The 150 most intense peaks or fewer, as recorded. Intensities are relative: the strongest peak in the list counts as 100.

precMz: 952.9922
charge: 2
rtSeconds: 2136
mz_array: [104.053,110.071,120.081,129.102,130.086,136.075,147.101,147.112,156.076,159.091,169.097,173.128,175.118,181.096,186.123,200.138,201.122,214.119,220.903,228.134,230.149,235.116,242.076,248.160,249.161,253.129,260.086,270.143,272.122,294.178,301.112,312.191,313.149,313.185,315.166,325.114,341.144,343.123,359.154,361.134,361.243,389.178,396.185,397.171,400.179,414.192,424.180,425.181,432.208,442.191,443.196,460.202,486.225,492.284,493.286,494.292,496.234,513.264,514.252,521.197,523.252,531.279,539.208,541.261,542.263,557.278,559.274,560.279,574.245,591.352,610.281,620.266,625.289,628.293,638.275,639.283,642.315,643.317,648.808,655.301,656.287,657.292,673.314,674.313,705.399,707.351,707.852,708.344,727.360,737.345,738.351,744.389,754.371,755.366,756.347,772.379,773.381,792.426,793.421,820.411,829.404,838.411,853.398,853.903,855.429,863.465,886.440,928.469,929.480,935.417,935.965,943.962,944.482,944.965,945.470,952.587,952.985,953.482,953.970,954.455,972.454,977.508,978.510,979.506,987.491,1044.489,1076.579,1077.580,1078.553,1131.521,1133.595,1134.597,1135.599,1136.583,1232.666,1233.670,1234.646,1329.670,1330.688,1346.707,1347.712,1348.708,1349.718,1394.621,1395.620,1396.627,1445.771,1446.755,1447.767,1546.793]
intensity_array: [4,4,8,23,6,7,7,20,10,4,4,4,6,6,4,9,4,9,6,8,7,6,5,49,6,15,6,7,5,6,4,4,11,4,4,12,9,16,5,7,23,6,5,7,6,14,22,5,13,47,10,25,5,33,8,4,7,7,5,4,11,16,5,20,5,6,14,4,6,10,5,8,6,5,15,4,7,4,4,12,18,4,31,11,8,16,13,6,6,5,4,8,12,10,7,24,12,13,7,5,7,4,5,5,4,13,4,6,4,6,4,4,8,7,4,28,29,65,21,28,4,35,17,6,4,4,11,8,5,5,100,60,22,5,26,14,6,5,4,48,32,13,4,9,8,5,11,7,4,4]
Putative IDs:
- VN[Deamidated]GSTVNVGVNASNVMITK - 90%
Chemical formula: C79H137N23O29S
Calculated monoisotopic mass: 1903.9673 Da
Cleavages seen: 16 of 18
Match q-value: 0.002
Neutral mass: 1903.970 Da
Residues whose order the peaks leave open: V1-G3
Ions assigned:
104.053,Imm-M
129.102,y1-H2O
130.086,y1-NH3
147.112,y1
173.128,TV-CO internal
186.123,VN-CO internal
201.122,TV internal
214.119,VN internal
230.149,y2-H2O
242.076,N[Deamidated]GS-H2O internal
248.160,y2
249.161,y2 iso1
260.086,N[Deamidated]GS internal
272.122,b3
313.185,VNV internal
315.166,TVN internal
341.144,b4-H2O
359.154,b4
361.134,N[Deamidated]GST internal
361.243,y3
432.208,a5
442.191,b5-H2O
443.196,b5-H2O iso1
460.202,b5
492.284,y4
493.286,y4 iso1
494.292,y4 iso2
531.279,a6
541.261,b6-H2O
542.263,b6-H2O iso1
559.274,b6
560.279,b6 iso1
591.352,y5
655.301,b7-H2O
656.287,b7-NH3
657.292,b7-NH3 iso1
673.314,b7
674.313,b7 iso1
705.399,y6
744.389,a8
754.371,b8-H2O
772.379,b8
773.381,b8 iso1
792.426,y7
829.404,b9
863.465,y8
928.469,b10
929.480,b10 iso1
944.482,p-NH3²⁺
952.985,p²⁺
977.508,y9
978.510,y9 iso1
979.506,y9 iso2
1076.579,y10
1077.580,y10 iso1
1133.595,y11
1134.597,y11 iso1
1135.599,y11 iso2
1232.666,y12
1233.670,y12 iso1
1329.670,y13-NH3
1346.707,y13
1347.712,y13 iso1
1348.708,y13 iso2
1349.718,y13 iso3
1445.771,y14

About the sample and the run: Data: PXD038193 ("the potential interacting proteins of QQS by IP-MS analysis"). The sample analysed here came from Arabidopsis thaliana. Sample details: material: anthers; time: flower stage 12-15; genotype: QQS overexpression (35S:QQS-GFP); extract: anti-GFP immunoprecipitation. Enzyme: trypsin. MS/MS on LTQ, fragmentation by HCD.